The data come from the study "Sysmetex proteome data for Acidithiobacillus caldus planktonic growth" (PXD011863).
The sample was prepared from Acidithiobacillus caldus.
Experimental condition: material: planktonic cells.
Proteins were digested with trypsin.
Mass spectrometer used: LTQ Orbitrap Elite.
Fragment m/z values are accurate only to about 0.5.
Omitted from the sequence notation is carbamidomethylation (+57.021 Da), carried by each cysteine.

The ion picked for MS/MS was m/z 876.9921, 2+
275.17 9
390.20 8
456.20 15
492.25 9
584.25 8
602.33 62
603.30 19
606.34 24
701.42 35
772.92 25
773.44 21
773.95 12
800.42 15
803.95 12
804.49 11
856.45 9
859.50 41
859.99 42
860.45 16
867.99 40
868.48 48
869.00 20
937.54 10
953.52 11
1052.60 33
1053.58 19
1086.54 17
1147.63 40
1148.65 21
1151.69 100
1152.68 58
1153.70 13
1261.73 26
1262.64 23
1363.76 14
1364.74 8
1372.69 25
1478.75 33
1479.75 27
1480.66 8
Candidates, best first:
  AHGLINPIHVVPDDKK - very high
Modified residues: none
Formula: C79H129N23O22
Theoretical neutral mass: 1751.9683 Da
Precursor mass error: +0.8 ppm
Backbone bonds with an ion: 10 of 15
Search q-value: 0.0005
Protein match: ParB-like N-terminal domain-containing protein (BAE27_02315, A0A1E7YQ82)
Protein positions: 75-90
Measured neutral mass: 1751.970 Da
Order not fixed by the main ion series: A1-H2, G3-I5, P7-I8, P12-D13
Labelled peaks: b11 1151.69, y5 602.33, b11 M+1 1152.68, precursor-H2O 2+ 867.99, y10 1147.63, y6 701.42, b10 1052.60, b14 1478.75, b14 M+1 1479.75, y11 1261.73, y14 2+ 772.92, b6 606.34, y11 M+1 1262.64, y10 M+1 1148.65, b10 M+1 1053.58, y5 M+1 603.30, y7 800.42, b13 1363.76, b15 2+ 803.95, b9 953.52, y8 937.54, y2 275.17, b5 492.25, y3 390.20, b13 M+1 1364.74, y5-H2O 584.25